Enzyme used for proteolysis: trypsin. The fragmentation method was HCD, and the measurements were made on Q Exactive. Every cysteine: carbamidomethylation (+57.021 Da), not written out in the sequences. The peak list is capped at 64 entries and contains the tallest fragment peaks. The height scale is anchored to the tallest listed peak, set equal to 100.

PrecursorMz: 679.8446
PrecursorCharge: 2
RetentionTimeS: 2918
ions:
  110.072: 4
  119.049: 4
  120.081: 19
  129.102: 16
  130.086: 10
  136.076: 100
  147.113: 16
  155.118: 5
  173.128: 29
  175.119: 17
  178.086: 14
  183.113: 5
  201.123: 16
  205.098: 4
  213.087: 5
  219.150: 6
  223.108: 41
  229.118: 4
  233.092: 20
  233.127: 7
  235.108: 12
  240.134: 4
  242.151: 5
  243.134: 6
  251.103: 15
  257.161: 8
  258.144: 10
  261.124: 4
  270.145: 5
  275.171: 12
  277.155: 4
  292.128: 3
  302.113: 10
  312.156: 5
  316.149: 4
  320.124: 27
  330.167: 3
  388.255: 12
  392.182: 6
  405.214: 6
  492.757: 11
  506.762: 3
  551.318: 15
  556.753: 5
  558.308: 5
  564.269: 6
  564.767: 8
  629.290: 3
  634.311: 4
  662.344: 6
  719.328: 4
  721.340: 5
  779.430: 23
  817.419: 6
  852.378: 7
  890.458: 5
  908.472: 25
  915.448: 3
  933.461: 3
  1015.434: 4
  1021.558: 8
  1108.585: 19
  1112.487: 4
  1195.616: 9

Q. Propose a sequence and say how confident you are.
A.
1. YSSLEVEYLQK, probability 99%

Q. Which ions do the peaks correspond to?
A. {"y1 +K": 147.113, "y2 +Q": 275.171, "y3 +L": 388.255, "y4 +Y": 551.318, "y6 +VE": 779.430, "y7 +E": 908.472, "y8 +L": 1021.558, "y9 +S": 1108.585, "y10 +S": 1195.616, "b2 +YS": 251.103, "y1-H2O": 129.102, "y1-NH3": 130.086, "y2-H2O": 257.161, "y2-NH3": 258.144, "y5-H2O": 662.344, "y7-H2O": 890.458, "b2-H2O": 233.092, "b3-H2O": 320.124, "a2": 223.108, "int(SL-CO)": 173.128, "int(SL-H2O)": 183.113, "int(SL)": 201.123, "int(EV)": 229.118, "int(LQ)": 242.151, "int(LE)": 243.134, "int(YL)": 277.155, "int(SLE-H2O)": 312.156, "int(SLE)": 330.167, "int(VEY)": 392.182, "int(YLQ)": 405.214, "imm. Y": 136.076}